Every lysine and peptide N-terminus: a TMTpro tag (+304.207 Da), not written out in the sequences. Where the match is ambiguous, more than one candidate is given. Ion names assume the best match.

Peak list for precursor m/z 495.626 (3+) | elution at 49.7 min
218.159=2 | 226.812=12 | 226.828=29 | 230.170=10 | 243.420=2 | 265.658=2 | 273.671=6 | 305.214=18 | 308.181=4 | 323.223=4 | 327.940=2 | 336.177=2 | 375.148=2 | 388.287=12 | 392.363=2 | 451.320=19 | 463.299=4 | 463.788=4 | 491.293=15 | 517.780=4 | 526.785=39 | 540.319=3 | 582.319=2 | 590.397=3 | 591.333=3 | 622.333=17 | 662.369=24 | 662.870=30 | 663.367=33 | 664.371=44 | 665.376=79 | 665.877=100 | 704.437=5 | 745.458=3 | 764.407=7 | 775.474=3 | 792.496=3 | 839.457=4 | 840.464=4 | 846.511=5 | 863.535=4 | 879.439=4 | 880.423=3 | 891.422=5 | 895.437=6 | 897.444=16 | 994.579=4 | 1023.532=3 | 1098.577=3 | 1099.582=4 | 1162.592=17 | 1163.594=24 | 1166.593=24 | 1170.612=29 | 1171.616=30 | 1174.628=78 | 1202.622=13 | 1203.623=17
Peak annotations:
451.320: y1
792.496: y4
863.535: y5
994.579: y6
491.293: b1
622.333: b2
764.407: b4
517.780: b6(2+)
590.397: y2-NH3
704.437: y3-NH3
775.474: y4-NH3
846.511: y5-NH3
463.299: a1
665.376: a3
305.214: tag ion
Best candidate: WMAANRK
How sure: near certain
Calculated monoisotopic mass: 1483.8579 Da
Neutral mass: 1483.856 Da
Stretches of unproven order: N5-R6

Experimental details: Digestion enzyme: trypsin. Mass spectrometer used: Orbitrap Fusion Lumos.